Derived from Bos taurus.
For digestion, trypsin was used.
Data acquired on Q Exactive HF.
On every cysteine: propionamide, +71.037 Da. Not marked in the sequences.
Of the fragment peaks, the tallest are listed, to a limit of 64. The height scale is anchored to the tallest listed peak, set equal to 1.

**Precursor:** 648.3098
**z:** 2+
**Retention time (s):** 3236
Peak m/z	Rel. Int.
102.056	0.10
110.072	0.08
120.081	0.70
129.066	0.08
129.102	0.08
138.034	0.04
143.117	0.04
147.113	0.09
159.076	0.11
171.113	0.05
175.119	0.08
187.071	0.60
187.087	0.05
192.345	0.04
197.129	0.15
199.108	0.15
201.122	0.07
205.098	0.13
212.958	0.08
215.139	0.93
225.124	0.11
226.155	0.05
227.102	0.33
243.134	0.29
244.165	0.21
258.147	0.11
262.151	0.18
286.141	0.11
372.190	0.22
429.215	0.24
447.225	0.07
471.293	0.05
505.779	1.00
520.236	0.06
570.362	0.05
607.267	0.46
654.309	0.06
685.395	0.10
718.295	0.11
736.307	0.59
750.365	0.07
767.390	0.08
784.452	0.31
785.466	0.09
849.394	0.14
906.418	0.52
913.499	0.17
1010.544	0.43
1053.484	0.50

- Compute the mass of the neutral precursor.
  1294.605 Da; that is (m/z − 1.00728) times 2.

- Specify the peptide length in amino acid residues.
  Residues: 11.

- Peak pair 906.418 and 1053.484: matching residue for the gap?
  The gap is 147.066, which matches phenylalanine (F), residue mass 147.068.

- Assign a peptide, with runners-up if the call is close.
  1. EIFGLESEESR	0.99

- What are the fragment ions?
  102.056  a1
120.081  F immonium
143.117  internal GL-CO
171.113  internal GL
175.119  y1
205.098  internal FG
215.139  a2
225.124  b2-H2O
243.134  b2
262.151  y2
372.190  b3-H2O
429.215  b4-H2O
447.225  b4
520.236  y4
607.267  y5
718.295  y6-H2O
736.307  y6
849.394  y7
906.418  y8
1053.484  y9
Probably co-isolated: GEVPEVDVNLPK, charge 2, m/z 648.35; its peaks: y1 147.113, b2 187.071, y2 244.165, b3 286.141, y4 471.293, y5 570.362, y7 784.452, y8 913.499